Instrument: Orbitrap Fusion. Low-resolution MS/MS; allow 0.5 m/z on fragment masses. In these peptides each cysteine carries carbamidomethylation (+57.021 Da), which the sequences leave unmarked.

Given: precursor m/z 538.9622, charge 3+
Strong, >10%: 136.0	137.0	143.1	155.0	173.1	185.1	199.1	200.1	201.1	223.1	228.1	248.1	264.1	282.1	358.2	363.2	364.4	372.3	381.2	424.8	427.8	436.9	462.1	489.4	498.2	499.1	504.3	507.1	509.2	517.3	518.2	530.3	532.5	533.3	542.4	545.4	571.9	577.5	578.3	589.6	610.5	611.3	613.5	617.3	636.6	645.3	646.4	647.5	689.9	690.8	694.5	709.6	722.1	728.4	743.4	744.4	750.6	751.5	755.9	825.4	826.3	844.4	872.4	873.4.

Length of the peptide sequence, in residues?
Residue count: 13.

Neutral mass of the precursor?
1613.865 Da, obtained as 3 × (m/z − 1.00728).

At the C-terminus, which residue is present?
It is arginine (R).

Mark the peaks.
185.1  y1
282.1  y2
381.2  y3
517.3  y4
646.4  y5
743.4  y6
694.5  y11(2+)
228.1  b2
509.2  b4
200.1  a2
578.3  a5
372.3  y6(2+) or b6(2+)
427.8  b7-18(2+) or y7-18(2+)
436.9  y7(2+) or b7(2+)
872.4  b7 or y7
533.3  parent-18(3+)
518.2  y4 13C
647.5  y5 13C
744.4  y6 13C

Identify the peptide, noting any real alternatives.
NLDR(+10.01)PHEPEK(+8.01)VPR(+10.01)
Probability: 0.99

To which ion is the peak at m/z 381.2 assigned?
m/z 381.2 is identified as y3, representing the last 3 residues (VPR), charge 1+.

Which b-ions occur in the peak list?
b2 and b4.